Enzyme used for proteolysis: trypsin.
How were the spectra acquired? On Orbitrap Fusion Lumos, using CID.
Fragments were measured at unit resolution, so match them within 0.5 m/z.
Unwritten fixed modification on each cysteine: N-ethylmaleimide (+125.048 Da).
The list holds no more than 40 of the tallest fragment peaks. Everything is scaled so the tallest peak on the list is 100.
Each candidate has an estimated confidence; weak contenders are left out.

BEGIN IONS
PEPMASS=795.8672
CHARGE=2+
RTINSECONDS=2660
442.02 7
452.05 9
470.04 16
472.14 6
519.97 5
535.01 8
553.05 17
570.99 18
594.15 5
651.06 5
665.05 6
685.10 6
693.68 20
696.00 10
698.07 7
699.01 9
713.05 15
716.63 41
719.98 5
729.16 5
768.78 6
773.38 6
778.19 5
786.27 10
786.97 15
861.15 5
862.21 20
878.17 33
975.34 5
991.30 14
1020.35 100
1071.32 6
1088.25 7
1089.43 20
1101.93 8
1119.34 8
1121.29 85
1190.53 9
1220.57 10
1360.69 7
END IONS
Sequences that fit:
1) TGPDVTPEEAADNFK, high
Modified residues: none | Chemical formula: C68H103N17O27 | Monoisotopic mass: 1589.7209 Da | Backbone bonds with an ion: 6 of 14 | Stretches of unproven order: T1-G2, P3-D4, P7-E9, A11-K15
Fragment matches: 442.02 a5; 452.05 b5-H2O; 470.04 b5; 553.05 b6-H2O; 570.99 b6; 594.15 y5; 665.05 y6; 716.63 y13 2+; 786.97 parent-H2O 2+; 1020.35 y9; 1121.29 y10; 1220.57 y11